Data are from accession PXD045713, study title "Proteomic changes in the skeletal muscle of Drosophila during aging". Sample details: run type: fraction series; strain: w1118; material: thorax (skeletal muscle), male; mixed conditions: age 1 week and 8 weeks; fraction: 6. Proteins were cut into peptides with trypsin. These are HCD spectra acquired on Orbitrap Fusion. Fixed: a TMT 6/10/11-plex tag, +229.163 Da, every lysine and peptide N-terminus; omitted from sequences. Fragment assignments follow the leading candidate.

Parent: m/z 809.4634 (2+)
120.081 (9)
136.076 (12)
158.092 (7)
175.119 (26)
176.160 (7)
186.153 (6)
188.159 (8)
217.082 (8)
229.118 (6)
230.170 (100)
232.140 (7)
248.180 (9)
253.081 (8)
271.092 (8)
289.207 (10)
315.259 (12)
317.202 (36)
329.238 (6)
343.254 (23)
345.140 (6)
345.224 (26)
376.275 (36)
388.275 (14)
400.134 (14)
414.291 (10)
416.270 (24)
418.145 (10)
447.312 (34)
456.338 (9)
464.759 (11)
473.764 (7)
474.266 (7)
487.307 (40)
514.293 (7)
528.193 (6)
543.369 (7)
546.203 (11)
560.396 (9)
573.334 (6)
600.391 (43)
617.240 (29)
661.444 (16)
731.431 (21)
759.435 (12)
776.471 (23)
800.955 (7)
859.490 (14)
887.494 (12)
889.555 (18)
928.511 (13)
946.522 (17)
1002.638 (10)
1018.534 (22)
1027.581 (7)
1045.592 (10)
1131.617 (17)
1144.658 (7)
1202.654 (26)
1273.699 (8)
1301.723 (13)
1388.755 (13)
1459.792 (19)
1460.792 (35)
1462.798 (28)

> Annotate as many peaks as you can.
158.092: y1-17; 175.119: y1; 229.118: internal VE; 230.170: whole tag; 232.140: y2; 289.207: a1; 317.202: b1; 345.224: y3; 388.275: a2; 416.270: b2; 474.266: y4; 487.307: b3; 573.334: y5; 600.391: b4; 731.431: b5; 759.435: y7; 800.955: precursor-17(2+); 859.490: b6; 887.494: y8; 928.511: b7-18; 946.522: b7; 1018.534: y9; 1027.581: b8-18; 1045.592: b8; 1131.617: y10; 1144.658: b9; 1202.654: y11; 1273.699: b10; 1301.723: y12

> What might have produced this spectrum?
SVALMQSVVELGR [0.99]

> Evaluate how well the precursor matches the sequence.
Error in ppm: 0.0 (calculated m/z 809.4634).

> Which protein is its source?
Isoleucine--tRNA ligase, cytoplasmic (IleRS, Q8MSW0), residues 835 to 847.